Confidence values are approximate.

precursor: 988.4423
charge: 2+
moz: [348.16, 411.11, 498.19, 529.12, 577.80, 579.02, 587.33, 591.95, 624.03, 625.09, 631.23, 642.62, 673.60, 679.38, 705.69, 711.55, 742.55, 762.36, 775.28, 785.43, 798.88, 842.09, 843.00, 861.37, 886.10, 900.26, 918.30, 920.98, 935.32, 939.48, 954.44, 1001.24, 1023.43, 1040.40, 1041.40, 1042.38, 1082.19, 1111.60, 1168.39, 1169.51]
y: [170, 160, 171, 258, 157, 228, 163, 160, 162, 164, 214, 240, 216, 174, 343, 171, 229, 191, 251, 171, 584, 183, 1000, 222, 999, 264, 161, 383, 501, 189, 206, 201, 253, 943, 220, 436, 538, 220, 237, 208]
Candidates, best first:
- ELYSDSIGAPGSEGDSYTK | confident, 99%
Modifications: none | Monoisotopic mass: 1974.8694 Da | Precursor error: +0.3 ppm | Bond coverage: 7 of 18 | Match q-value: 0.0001 | Source protein: Periplasmic solute binding protein (Tery_3218, Q10ZI8) | Residues: 322-340 | Organism: Trichodesmium erythraeum
Identified fragments: y_8 at 886.10, y_10 at 1040.40, y_12 at 1168.39, y_15^2 at 742.55, y_11 at 1111.60, y_10 M+1 at 1041.40, y_12 M+1 at 1169.51, y_4 at 498.19, b_9-H2O at 918.30, y_3 at 411.11

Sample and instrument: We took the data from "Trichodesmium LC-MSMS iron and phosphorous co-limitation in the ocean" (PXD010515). Sample origin: Trichodesmium erythraeum IMS101. Experimental condition: strain: IMS101. The enzyme used for digestion was trypsin. Instrument for these spectra: Orbitrap Fusion. Fragment m/z values are accurate only to about 0.5.